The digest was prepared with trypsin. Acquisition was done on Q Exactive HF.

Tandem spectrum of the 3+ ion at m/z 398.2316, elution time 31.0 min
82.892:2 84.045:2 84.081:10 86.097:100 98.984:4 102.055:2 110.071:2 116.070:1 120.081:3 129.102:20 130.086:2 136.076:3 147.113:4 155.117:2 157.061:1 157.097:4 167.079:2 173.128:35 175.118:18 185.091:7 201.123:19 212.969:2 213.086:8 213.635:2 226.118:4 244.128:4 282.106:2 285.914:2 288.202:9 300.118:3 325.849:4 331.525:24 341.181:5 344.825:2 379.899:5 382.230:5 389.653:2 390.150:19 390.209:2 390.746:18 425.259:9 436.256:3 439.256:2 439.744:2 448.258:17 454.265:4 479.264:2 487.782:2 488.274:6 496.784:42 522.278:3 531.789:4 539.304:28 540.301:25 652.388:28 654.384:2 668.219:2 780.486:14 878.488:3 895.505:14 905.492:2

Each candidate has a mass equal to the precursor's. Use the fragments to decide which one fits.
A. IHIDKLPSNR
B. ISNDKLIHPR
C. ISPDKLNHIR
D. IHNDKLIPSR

Candidate C: ISPDKLNHIR.

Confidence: high
Explained peaks: {"84.081": "immonium K-NH3", "86.097": "immonium L/I", "110.071": "immonium H", "157.097": "int. SP-CO", "167.079": "int. SP-H2O", "173.128": "a_2", "175.118": "y_1", "185.091": "int. SP", "201.123": "b_2", "213.086": "int. PD", "244.128": "int. DK", "282.106": "int. SPD-H2O", "288.202": "y_2", "300.118": "int. SPD", "331.525": "y_8+++", "341.181": "int. PDK", "382.230": "y_6-NH3++", "390.746": "y_6++", "425.259": "y_3", "439.256": "y_7-H2O++", "439.744": "y_7-NH3++", "448.258": "y_7++", "454.265": "int. PDKL", "487.782": "y_8-H2O++", "488.274": "y_8-NH3++", "496.784": "y_8++", "522.278": "y_4-NH3", "531.789": "y_9-NH3++", "539.304": "y_4", "540.301": "y_9++", "652.388": "y_5", "654.384": "b_6", "780.486": "y_6", "878.488": "y_7-NH3", "895.505": "y_7", "905.492": "b_8"}